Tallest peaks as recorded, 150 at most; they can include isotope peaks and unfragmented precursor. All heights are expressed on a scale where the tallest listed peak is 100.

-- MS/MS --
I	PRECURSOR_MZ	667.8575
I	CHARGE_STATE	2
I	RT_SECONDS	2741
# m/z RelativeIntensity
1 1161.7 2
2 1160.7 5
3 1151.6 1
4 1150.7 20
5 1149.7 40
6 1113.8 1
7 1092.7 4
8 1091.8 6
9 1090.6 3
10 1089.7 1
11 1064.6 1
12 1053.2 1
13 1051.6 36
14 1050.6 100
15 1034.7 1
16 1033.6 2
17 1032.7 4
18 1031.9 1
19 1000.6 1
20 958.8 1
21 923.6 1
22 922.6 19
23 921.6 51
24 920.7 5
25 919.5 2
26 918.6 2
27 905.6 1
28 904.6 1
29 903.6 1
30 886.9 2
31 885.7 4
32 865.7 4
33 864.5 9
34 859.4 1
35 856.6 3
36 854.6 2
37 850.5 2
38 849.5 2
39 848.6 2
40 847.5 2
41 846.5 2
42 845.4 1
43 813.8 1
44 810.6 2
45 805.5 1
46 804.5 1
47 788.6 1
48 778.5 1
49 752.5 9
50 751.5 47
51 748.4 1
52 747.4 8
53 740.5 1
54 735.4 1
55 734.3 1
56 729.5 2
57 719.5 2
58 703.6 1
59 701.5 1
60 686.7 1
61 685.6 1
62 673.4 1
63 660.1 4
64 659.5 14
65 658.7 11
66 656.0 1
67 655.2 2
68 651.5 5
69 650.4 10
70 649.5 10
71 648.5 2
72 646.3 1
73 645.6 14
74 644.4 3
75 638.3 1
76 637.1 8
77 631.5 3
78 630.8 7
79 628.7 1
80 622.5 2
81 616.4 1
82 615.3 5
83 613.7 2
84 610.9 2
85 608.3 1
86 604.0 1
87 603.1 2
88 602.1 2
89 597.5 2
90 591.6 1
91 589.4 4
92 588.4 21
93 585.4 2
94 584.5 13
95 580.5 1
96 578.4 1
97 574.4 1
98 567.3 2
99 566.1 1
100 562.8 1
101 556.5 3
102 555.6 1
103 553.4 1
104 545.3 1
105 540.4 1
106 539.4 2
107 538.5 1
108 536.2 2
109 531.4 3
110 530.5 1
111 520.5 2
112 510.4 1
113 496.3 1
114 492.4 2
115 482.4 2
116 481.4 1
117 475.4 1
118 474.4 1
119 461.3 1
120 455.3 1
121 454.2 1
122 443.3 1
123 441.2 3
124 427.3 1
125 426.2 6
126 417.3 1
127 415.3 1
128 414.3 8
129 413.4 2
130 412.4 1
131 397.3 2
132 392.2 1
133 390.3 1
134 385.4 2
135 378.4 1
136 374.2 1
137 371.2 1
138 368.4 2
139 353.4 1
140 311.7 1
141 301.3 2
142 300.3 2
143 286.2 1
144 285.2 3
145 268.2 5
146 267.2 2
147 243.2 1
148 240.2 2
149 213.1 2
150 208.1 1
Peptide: (cam)-KVEGIYGNIER
P(correct): 65%
Alternatives: K(cam)VEGIYGNIER 5%; other 30%
Localization is not certain.
Precursor neutral mass: 1333.700 Da
Annotated peaks for the first candidate:
y4 531.4
y5 +G 588.4
y6 +Y 751.5
y7 +I 864.5
y8 +G 921.6
y9 +E 1050.6
y10 +V 1149.7
b2 +(cam)-KV 285.2
b3 +E 414.3
b5 +GI 584.5
b6 +Y 747.4
b10 1160.7
y7-H2O 846.5
y9-H2O 1032.7
b2-NH3 268.2
b3-NH3 397.3
a5 556.5
a6 719.5
prec-H2O++ 658.7
b3 isotope 415.3
b5 isotope 585.4
y5 isotope 589.4
b6 isotope 748.4
y6 isotope 752.5
y7 isotope 865.7
y8 isotope 922.6
y9-H2O isotope 1033.6
y9 isotope 1051.6
y10 isotope 1150.7
b10 isotope 1161.7

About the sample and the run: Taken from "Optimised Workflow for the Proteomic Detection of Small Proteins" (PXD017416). Sample origin: Bacillus subtilis subsp. subtilis str. 168. The sample: strain: 168 trp+; material: cells; extract: trypsin digest; method: LTQ Orbitrap Elite, CID. For digestion, trypsin was used. The method of fragmentation was CID. Low-resolution MS/MS; allow 0.5 m/z on fragment masses.